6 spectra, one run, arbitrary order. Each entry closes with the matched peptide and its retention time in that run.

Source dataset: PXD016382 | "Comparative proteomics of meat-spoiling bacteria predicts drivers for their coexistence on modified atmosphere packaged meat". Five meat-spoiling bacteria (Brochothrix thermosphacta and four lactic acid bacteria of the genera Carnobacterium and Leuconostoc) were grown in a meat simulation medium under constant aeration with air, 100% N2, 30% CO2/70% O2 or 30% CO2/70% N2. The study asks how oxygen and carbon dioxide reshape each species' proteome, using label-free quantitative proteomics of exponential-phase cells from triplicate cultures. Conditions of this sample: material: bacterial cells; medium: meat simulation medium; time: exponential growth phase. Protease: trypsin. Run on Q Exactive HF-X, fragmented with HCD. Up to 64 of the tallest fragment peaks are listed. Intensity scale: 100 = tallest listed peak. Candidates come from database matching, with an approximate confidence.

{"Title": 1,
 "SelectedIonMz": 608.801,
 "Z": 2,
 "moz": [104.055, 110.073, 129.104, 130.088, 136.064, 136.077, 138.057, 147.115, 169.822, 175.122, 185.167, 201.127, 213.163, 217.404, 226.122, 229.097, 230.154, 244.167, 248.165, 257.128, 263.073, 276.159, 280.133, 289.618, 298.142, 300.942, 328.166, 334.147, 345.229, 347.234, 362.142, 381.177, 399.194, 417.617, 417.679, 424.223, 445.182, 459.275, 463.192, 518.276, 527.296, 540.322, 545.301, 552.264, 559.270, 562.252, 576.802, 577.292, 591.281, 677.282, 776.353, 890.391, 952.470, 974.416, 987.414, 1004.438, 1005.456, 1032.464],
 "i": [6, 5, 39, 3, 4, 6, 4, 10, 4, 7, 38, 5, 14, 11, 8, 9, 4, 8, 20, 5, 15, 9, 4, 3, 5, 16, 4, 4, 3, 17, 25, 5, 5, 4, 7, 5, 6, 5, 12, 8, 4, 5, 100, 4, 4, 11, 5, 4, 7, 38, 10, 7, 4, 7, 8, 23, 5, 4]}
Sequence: VLNNVN(deam)GNDEK (98%)
Peaks accounted for:
- 129.104: y1-H2O
- 130.088: y1-NH3
- 147.115: y1
- 185.167: a2
- 213.163: b2
- 276.159: y2
- 328.166: NNV internal
- 424.223: b4-NH3
- 540.322: b5
- 559.270: y10++
- 562.252: y5
- 677.282: y6
- 776.353: y7
- 890.391: y8
- 987.414: y9-NH3
- 1004.438: y9
Eluted at 26.8 min

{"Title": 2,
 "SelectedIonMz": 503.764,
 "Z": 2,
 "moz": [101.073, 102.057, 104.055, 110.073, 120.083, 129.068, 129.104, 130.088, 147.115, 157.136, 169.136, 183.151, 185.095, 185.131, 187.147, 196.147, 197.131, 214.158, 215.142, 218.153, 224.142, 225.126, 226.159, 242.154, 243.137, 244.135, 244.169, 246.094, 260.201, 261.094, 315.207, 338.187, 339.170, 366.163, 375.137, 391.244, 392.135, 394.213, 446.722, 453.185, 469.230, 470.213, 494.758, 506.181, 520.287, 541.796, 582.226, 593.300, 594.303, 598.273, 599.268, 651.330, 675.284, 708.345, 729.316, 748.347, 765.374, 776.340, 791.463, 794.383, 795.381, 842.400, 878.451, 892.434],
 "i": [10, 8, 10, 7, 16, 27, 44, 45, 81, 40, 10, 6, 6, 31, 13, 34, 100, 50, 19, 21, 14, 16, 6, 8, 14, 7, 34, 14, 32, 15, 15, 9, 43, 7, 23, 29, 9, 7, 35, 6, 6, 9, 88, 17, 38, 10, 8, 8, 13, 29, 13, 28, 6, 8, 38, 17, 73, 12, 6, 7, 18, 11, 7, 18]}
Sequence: QINMEMIK (99%)
Peaks accounted for:
- 101.073: a1
- 102.057: immonium E
- 104.055: immonium M
- 129.104: y1-H2O
- 130.088: y1-NH3
- 147.115: y1
- 214.158: a2
- 224.142: b2-H2O
- 225.126: b2-NH3
- 242.154: b2
- 246.094: NM internal
- 260.201: y2
- 261.094: ME internal
- 338.187: b3-H2O
- 339.170: b3-NH3
- 375.137: NME internal
- 391.244: y3
- 392.135: MEM internal
- 469.230: b4-H2O
- 470.213: b4-NH3
- 494.758: p-H2O++
- 506.181: NMEM internal
- 520.287: y4
- 598.273: b5-H2O
- 651.330: y5
- 729.316: b6-H2O
- 748.347: y6-NH3
- 765.374: y6
- 842.400: b7-H2O
Eluted at 44.5 min

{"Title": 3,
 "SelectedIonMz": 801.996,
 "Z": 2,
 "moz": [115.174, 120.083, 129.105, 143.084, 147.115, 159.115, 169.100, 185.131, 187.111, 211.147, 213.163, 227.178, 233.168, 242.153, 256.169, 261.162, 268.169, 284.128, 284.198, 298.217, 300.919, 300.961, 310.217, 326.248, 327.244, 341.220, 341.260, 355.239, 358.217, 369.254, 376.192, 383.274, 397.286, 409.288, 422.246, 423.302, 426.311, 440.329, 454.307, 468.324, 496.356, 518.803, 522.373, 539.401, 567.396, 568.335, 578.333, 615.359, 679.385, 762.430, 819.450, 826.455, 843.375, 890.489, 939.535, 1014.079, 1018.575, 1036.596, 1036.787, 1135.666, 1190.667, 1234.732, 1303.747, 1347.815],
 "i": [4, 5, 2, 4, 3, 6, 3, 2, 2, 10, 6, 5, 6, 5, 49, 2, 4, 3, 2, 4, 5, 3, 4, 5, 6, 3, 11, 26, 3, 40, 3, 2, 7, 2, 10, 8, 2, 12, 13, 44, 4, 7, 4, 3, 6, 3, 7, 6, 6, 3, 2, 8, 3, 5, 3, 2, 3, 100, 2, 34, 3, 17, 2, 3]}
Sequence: AALLVVPLFTGVFGAK (99%)
Peaks accounted for:
- 120.083: immonium F
- 129.105: y1-H2O
- 143.084: b2
- 147.115: y1
- 185.131: AL internal
- 211.147: PL internal
- 213.163: LV internal
- 227.178: LL internal
- 233.168: LF-CO internal
- 256.169: b3
- 261.162: LF internal
- 298.217: ALL internal
- 310.217: VPL internal
- 326.248: LLV internal
- 341.260: a4
- 358.217: PLF internal
- 369.254: b4
- 397.286: ALLV internal
- 409.288: LVVP internal
- 422.246: y4
- 440.329: a5
- 468.324: b5
- 518.803: y10++
- 539.401: a6
- 567.396: b6
- 568.335: y11++
- 578.333: y6
- 615.359: PLFTGV internal
- 679.385: y7
- 826.455: y8
- 939.535: y9
- 1018.575: y10-H2O
- 1036.596: y10
- 1135.666: y11
- 1234.732: y12
- 1347.815: y13
Eluted at 69.3 min

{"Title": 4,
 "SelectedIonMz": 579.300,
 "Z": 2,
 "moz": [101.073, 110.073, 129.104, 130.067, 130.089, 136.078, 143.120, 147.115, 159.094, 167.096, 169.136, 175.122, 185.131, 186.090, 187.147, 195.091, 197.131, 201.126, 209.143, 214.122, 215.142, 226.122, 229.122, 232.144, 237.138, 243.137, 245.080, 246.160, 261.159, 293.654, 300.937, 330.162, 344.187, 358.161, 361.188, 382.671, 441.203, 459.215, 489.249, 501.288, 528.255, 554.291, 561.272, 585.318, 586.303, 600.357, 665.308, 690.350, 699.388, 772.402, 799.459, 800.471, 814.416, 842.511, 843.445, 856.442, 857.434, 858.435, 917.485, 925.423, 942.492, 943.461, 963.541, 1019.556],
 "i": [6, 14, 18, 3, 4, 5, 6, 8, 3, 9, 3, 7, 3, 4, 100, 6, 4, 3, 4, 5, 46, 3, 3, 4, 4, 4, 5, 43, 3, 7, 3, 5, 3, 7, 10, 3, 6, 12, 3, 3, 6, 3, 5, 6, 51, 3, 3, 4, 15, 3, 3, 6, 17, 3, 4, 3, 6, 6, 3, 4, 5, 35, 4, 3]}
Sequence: TLEDLPQN(deam)AR (99%)
Peaks accounted for:
- 101.073: immonium Q
- 175.122: y1
- 187.147: a2
- 197.131: b2-H2O
- 201.126: DL-CO internal
- 215.142: b2
- 226.122: PQ internal
- 229.122: DL internal
- 243.137: LE internal
- 245.080: ED internal
- 246.160: y2
- 293.654: y5++
- 344.187: b3
- 361.188: y3
- 441.203: b4-H2O
- 459.215: b4
- 489.249: y4
- 554.291: b5-H2O
- 586.303: y5
- 699.388: y6
- 814.416: y7
- 943.461: y8
Eluted at 37.0 min

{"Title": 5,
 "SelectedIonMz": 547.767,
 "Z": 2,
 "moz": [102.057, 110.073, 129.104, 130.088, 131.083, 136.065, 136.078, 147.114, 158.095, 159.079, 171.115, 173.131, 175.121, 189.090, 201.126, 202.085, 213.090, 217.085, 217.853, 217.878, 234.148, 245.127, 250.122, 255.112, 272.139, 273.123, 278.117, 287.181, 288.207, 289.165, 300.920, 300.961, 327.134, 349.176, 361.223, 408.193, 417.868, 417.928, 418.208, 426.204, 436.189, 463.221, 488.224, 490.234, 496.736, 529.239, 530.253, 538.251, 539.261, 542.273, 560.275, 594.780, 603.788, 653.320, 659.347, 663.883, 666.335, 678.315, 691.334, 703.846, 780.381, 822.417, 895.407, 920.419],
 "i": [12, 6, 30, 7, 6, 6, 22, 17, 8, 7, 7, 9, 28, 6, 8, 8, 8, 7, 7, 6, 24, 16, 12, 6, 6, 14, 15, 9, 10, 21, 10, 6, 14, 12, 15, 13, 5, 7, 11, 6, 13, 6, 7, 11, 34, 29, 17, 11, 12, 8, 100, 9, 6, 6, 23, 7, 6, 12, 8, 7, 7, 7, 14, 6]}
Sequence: ASNYVPNN(deam)SK (90%) or ASNYVPN(deam)NSK (10%)
Localization is not certain.
Peaks accounted for (first sequence):
- 129.104: y1-H2O
- 130.088: y1-NH3
- 131.083: a2
- 136.078: immonium Y
- 147.114: y1
- 159.079: b2
- 234.148: y2
- 245.127: a3
- 255.112: b3-H2O
- 273.123: b3
- 327.134: PNN(deam) internal
- 349.176: y3
- 408.193: a4
- 426.204: VPNN(deam) internal
- 436.189: b4
- 463.221: y4
- 560.275: y5
- 659.347: y6
- 822.417: y7
Eluted at 26.4 min

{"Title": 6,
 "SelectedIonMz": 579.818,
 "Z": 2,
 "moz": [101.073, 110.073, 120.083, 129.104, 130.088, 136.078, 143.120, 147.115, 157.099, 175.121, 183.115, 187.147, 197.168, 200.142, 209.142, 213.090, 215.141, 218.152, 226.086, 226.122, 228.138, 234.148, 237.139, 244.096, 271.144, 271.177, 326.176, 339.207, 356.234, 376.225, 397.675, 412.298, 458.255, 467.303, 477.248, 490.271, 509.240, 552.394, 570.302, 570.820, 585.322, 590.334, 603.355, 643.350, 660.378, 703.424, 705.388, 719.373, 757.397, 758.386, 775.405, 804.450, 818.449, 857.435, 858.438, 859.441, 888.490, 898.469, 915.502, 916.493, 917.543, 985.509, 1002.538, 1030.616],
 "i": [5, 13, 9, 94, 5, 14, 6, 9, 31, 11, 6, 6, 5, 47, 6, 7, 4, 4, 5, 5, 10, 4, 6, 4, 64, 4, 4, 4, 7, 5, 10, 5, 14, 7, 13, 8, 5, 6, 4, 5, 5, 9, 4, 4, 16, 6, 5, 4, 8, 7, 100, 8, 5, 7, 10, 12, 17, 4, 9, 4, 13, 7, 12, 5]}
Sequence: GVNIN(deam)GLNGTAK (99%)
Peaks accounted for:
- 129.104: a2
- 130.088: y1-NH3
- 147.115: y1
- 157.099: b2
- 200.142: y2-H2O
- 218.152: y2
- 228.138: NI internal
- 271.144: b3
- 376.225: y4
- 490.271: y5
- 603.355: y6
- 643.350: y7-NH3
- 660.378: y7
- 757.397: y8-H2O
- 758.386: y8-NH3
- 775.405: y8
- 888.490: y9
- 985.509: y10-NH3
- 1002.538: y10
Eluted at 36.8 min